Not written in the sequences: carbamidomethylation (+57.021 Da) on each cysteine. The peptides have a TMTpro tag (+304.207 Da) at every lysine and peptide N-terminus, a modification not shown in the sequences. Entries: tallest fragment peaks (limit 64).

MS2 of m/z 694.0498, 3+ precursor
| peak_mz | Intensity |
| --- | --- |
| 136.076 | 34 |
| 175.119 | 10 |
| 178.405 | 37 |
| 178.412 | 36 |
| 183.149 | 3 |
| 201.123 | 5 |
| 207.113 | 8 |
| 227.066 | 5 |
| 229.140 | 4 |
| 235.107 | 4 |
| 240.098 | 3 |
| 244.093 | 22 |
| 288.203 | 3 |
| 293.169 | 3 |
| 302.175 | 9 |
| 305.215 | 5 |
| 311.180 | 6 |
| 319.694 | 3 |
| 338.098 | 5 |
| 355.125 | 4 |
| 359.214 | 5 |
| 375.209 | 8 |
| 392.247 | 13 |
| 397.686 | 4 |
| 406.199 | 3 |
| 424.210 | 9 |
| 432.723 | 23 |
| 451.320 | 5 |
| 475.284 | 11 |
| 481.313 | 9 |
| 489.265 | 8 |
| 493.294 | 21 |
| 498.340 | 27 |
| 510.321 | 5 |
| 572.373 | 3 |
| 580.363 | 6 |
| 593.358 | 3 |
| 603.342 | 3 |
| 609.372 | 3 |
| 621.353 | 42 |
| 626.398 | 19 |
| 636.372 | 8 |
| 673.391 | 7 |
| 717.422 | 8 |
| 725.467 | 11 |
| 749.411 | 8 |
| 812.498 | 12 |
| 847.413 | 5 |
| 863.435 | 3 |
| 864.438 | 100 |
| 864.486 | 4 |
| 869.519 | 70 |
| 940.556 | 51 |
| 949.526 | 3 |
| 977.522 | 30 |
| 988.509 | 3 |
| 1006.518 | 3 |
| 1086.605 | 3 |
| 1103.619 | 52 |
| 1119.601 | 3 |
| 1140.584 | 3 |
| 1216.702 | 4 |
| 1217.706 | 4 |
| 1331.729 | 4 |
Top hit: STQQDIYAGSVQPILR
ID confidence: firm, 99%
Modifications: only the fixed ones
Elemental formula: C85[13C]7H151N23[15N]2O29
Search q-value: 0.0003
From protein: Kinesin-like protein KIF22 (KIF22, Q14807)
Species: Homo sapiens
Fragment matches: {"136.08": "immonium Y", "175.12": "y(1)", "207.11": "int. YA-CO", "235.11": "int. YA", "244.09": "int. QD", "288.20": "y(2)", "305.22": "intact tag", "392.25": "b(1)", "475.28": "b(2)-H2O", "481.31": "y(4)-NH3", "493.29": "b(2)", "498.34": "y(4)", "593.36": "a(3)", "603.34": "b(3)-H2O", "609.37": "y(5)-NH3", "621.35": "b(3)", "626.40": "y(5)", "725.47": "y(6)", "749.41": "b(4)", "812.50": "y(7)", "847.41": "b(5)-NH3", "864.44": "b(5)", "869.52": "y(8)", "940.56": "y(9)", "949.53": "a(6)", "977.52": "b(6)", "1103.62": "y(10)", "1140.58": "b(7)", "1216.70": "y(11)", "1217.71": "y(11) iso1", "1331.73": "y(12)"}
Another precursor seems to contribute: M(ox)IAPEGSLVFHEK [z=3] - y(1) 451.32, y(2) 580.36, b(3) 636.37, y(3) 717.42, y(4) 864.49, b(7) 1006.52, b(8) 1119.60

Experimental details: Organism: Homo sapiens. The peptides result from digestion with trypsin. The instrument in this experiment was Orbitrap Fusion Lumos; ions were fragmented by HCD.